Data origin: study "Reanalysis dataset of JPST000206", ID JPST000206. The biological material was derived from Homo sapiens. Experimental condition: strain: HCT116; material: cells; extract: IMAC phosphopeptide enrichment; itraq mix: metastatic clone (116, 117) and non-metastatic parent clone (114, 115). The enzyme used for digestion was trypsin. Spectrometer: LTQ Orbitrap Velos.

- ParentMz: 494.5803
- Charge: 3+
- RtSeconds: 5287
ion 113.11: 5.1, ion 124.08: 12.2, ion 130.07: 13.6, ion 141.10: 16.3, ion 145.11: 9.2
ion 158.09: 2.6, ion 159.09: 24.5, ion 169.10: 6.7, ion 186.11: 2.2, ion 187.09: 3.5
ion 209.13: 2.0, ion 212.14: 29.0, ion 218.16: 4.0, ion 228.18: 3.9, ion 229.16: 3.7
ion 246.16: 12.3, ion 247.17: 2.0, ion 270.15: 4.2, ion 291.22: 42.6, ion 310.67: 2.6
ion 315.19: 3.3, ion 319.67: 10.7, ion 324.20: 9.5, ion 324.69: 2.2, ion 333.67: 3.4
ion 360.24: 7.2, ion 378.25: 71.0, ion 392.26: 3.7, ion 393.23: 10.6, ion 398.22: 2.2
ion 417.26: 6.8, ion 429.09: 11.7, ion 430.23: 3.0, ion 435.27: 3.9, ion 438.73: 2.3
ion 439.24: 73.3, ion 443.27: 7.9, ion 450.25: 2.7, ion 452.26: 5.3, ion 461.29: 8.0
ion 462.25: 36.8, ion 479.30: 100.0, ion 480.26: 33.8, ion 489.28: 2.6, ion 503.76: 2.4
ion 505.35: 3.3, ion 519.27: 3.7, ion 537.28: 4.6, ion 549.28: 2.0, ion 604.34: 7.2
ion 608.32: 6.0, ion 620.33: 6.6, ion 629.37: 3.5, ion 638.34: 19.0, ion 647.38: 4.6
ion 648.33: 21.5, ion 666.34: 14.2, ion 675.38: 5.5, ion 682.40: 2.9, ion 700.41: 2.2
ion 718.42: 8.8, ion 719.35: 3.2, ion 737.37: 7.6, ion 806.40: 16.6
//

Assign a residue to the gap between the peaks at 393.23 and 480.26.
Observed 87.03, residue mass 87.03, matched to serine (S).

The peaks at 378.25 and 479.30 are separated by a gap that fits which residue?
Delta = 101.05; match: threonine (T) (residue mass 101.05).

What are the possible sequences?
[+144.1021]-TFSWAS[+79.9663]VTSK[+144.1021] [confident, 99%]

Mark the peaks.
145.11 (whole tag) | 159.09 (imm. W) | 218.16 (a1+) | 246.16 (b1+) | 291.22 (y1+) | 324.20 (y5-H3PO4++) | 360.24 (y2-H2O+) | 378.25 (y2+) | 393.23 (b2+) | 452.26 (a3+) | 461.29 (y3-H2O+) | 462.25 (b3-H2O+) | 479.30 (y3+) | 480.26 (b3+) | 638.34 (a4+) | 647.38 (y5-H3PO4+) | 648.33 (b4-H2O+) | 666.34 (b4+) | 718.42 (y6-H3PO4+) | 737.37 (b5+) | 806.40 (b6-H3PO4+)

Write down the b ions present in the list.
b1, b2, b3, b4 and b5.

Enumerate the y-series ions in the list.
y1, y2 and y3.

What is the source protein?
Ras GTPase-activating protein-binding protein 1 (G3BP1, Q13283), residues 248 to 257.

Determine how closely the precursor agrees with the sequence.
m/z (calc) = 494.5808; error = -1.1 ppm.